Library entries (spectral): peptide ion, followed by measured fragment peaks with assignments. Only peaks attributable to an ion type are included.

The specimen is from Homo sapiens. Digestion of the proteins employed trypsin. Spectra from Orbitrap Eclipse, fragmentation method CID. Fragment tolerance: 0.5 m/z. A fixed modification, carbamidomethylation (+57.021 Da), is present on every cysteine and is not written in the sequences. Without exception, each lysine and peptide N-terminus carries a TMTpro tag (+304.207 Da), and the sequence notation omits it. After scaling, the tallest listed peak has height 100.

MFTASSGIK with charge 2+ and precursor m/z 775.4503
(436.24 74) "b1"
(451.29 100) "y1"
(452.24 28) "y1 13C"
(564.40 30) "y2"
(583.28 39) "b2"
(621.42 46) "y3"
(684.31 51) "b3"
(685.34 17) "b3 13C"
(708.44 49) "y4"
(709.51 25) "y4 13C"
(755.40 49) "b4"
(756.36 26) "b4 13C"
(795.40 55) "y5"
(796.39 34) "y5 13C"
(842.40 40) "b5"
(843.39 19) "b5 13C"
(866.48 46) "y6"
(867.55 31) "y6 13C"
(929.41 25) "b6"
(967.49 42) "y7"
(1099.50 67) "b8"
(1100.54 57) "b8 13C"
(1114.58 81) "y8"
(1115.59 53) "y8 13C"
Assignment confidence: 0.99